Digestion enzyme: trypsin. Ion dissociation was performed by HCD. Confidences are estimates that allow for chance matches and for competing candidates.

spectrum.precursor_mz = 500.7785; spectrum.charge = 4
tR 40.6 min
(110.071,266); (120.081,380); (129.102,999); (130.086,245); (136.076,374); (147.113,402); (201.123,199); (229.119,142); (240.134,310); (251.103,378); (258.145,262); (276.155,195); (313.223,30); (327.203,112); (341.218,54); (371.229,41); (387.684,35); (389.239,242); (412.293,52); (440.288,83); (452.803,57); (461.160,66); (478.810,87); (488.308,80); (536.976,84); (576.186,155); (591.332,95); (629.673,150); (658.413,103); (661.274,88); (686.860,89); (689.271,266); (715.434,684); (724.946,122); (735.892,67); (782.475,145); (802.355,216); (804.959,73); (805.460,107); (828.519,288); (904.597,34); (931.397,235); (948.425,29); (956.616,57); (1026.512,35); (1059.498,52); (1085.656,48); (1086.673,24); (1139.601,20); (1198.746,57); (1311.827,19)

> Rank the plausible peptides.
#1 IDYC(cam)HLIEKLGGLVIEK: almost certain

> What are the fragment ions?
147.113: y1 +K; 276.155: y2 +E; 389.239: y3 +I; 488.308: y4 +V; 658.413: y6 +GL; 715.434: y7 +G; 828.519: y8 +L; 956.616: y9 +K; 478.810: y9(2+); 1085.656: y10 +E; 1198.746: y11 +I; 1311.827: y12 +L; 724.946: y13(2+) +H; 804.959: y14(2+) +C(cam); 536.976: y14(3+); 591.332: y15(3+) +Y; 629.673: y16(3+) +D; 229.119: b2 +ID; 689.271: b5 +YC(cam)H; 802.355: b6 +L; 129.102: y1-H2O; 130.086: y1-NH3; 258.145: y2-H2O; 371.229: y3-H2O; 201.123: a2; 661.274: a5; 327.203: int GGLV; 341.218: int LGGL; 461.160: int YC(cam)H; 576.186: int DYC(cam)H; 110.071: H immonium; 136.076: Y immonium; 805.460: y14(2+) M+1

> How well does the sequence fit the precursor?
Compared with the calculated m/z (500.7776), the error amounts to +1.8 ppm.

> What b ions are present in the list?
b2, b5 and b6.

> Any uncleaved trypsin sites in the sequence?
1, namely after K9.

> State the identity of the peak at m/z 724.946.
m/z 724.946 is assigned as y13(2+), that is, the last 13 residues (HLIEKLGGLVIEK), charge 2+.